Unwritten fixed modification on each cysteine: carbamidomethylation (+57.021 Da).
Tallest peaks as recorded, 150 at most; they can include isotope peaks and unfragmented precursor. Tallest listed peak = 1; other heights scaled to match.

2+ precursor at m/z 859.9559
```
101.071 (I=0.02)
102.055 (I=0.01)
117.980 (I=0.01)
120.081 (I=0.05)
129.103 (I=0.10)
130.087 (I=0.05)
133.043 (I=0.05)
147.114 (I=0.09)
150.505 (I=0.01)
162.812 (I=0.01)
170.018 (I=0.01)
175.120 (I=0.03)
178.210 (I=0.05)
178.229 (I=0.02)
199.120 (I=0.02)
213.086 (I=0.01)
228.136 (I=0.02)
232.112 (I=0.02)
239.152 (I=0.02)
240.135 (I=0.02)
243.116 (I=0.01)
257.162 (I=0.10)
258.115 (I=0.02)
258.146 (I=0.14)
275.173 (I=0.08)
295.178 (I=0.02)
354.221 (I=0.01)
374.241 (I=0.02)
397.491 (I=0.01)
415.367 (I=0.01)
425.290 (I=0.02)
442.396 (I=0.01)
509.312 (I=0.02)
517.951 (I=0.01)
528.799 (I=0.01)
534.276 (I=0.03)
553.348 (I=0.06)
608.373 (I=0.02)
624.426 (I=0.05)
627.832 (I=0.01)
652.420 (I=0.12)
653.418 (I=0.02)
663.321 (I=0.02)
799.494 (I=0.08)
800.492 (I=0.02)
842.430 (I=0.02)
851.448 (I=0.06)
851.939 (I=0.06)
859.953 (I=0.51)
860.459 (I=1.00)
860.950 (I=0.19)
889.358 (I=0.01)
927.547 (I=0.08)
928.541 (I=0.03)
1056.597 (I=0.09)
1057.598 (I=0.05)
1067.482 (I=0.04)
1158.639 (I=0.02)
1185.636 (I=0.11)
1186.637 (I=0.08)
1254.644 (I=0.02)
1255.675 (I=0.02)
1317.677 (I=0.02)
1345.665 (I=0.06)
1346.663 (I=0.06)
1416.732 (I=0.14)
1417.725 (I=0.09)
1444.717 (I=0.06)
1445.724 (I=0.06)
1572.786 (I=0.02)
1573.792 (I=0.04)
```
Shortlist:
#1 [+42.0106]-RLLQVFQEECVQK - moderate, 75%
Precursor neutral mass: 1717.897 Da
Ion assignments:
101.071	Q immonium
102.055	E immonium
120.081	F immonium
129.103	y1-H2O
130.087	y1-NH3
133.043	C(cam) immonium
147.114	y1
199.120	b1
228.136	QV internal
257.162	y2-H2O
258.115	QE internal
258.146	y2-NH3
275.173	y2
295.178	b2-NH3
374.241	y3
425.290	b3
528.799	b8(2+)
534.276	y4
553.348	b4
624.426	a5
652.420	b5
653.418	b5 13C
663.321	y5
799.494	b6
800.492	b6 13C
851.448	precursor-NH3(2+)
851.939	precursor-NH3(2+) 13C
859.953	precursor(2+)
860.459	precursor(2+) 13C
860.950	precursor(2+) 13C2
927.547	b7
928.541	b7 13C
1056.597	b8
1057.598	b8 13C
1067.482	y8
1185.636	b9
1186.637	b9 13C
1317.677	a10
1345.665	b10
1346.663	b10 13C
1416.732	a11
1417.725	a11 13C
1444.717	b11
1445.724	b11 13C
1572.786	b12

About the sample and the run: Synthetic tryptic peptides representing human proteins were made in pools of about 1,000 peptides and measured by LC-MS/MS. Runs differ by peptide pool and by fragmentation method (HCD, CID, ETD, EThCD), to build a spectral library for deep-learning spectrum prediction. The sample: run type: standard; material: synthetic tryptic peptide pool. Acquisition details: instrument Orbitrap Fusion ETD, fragmentation HCD. Sample: chemically synthesised peptides.